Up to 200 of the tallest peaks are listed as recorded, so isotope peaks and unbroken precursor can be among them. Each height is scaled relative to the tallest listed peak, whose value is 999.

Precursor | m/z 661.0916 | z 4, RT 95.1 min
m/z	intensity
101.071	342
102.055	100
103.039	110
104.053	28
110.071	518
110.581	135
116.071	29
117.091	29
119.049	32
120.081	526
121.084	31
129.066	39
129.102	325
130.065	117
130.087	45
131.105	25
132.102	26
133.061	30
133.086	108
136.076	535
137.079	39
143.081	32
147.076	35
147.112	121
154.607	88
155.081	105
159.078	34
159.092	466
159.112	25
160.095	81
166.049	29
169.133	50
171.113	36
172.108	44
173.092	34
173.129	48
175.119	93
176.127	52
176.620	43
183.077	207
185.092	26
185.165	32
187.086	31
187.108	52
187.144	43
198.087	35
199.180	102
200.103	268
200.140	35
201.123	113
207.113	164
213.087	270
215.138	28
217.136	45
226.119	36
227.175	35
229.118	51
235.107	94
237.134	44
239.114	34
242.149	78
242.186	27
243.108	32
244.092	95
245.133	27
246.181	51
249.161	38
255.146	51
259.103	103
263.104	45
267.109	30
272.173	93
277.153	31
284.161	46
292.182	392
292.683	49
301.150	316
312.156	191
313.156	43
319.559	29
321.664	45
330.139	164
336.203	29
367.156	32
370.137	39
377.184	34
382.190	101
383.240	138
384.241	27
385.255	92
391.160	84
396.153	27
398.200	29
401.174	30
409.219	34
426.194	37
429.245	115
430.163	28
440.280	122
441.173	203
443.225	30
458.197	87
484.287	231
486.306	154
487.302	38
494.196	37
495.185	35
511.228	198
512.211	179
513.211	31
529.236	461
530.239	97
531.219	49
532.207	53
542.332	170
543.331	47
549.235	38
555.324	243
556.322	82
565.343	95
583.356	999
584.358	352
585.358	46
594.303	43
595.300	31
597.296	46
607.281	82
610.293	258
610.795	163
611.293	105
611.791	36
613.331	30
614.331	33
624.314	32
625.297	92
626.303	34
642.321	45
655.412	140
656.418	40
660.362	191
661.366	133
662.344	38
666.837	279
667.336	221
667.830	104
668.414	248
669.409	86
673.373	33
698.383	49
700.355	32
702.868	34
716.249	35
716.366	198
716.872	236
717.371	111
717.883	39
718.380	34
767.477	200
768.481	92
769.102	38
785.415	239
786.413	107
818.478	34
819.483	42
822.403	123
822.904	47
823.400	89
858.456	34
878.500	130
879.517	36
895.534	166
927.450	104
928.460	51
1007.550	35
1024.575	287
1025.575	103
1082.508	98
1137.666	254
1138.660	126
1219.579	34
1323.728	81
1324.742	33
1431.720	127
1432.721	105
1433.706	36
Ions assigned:
147.112: y1
246.181: y2
383.240: y3
484.287: y4
555.324: y5
668.414: y6
767.477: y7
895.534: y8
1024.575: y9
1137.666: y10
1323.728: y11
200.103: b2
458.197: b5
529.236: b6
642.321: b7
129.102: y1-18
130.087: y1-17
878.500: y8-17
1007.550: y9-17
183.077: b2-17
441.173: b5-17
511.228: b6-18
512.211: b6-17
624.314: b7-18
625.297: b7-17
172.108: a2
243.108: GNA internal
259.103: SGN internal
330.139: SGNA internal
391.160: FDQ internal
409.219: ATHV internal
101.071: Q immonium
102.055: E immonium
110.071: H immonium
120.081: F immonium
159.092: W immonium
121.084: F immonium isotope
160.095: W immonium isotope
384.241: y3 isotope
513.211: b6-17 isotope
530.239: b6 isotope
556.322: y5 isotope
626.303: b7-17 isotope
768.481: y7 isotope
1025.575: y9 isotope
1138.660: y10 isotope
1324.742: y11 isotope
Sequences that fit:
#1 AQSGNALQASFDQWLEQVLATHVK, probability 99%
PTMs: none | Chemical formula: C117H181N33O37 | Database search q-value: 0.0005 | Stretches of unproven order: A1-Q2, S3-N5, Q8-Q13

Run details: The specimen is from Drosophila melanogaster. Digested with trypsin. The spectra come from Q Exactive, and fragmentation was by HCD.